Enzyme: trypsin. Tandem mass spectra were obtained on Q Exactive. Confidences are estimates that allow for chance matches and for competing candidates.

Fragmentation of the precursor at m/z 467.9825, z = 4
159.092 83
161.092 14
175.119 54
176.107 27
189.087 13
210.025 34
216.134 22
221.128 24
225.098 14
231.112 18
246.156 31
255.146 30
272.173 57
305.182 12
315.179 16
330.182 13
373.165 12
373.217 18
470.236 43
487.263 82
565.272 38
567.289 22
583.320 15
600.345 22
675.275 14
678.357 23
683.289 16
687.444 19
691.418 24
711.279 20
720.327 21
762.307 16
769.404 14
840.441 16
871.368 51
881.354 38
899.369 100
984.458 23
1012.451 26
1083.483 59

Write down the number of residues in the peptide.
16 residues long.

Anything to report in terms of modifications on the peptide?
No reportable modification.

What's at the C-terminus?
R (arginine).

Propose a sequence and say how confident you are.
STDSHFSHLAWINTPR
Conf.: near certain

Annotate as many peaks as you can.
159.092 imm(W), 161.092 a2, 175.119 y1, 189.087 b2, 225.098 internal SH, 255.146 y2-NH3, 272.173 y2, 373.217 y3, 470.236 y4-NH3, 487.263 y4, 583.320 y5-NH3, 600.345 y5, 675.275 b6, 762.307 b7, 769.404 y6-NH3, 840.441 y7-NH3, 871.368 a8, 881.354 b8-H2O, 899.369 b8, 984.458 a9, 1012.451 b9, 1083.483 b10

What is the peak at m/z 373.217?
m/z 373.217 = y3; the last 3 residues (TPR), charge 1+.

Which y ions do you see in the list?
y1, y2, y3, y4 and y5.

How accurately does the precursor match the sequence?
Error in ppm: +2.3 (calculated m/z 467.9814).

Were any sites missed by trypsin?
None present.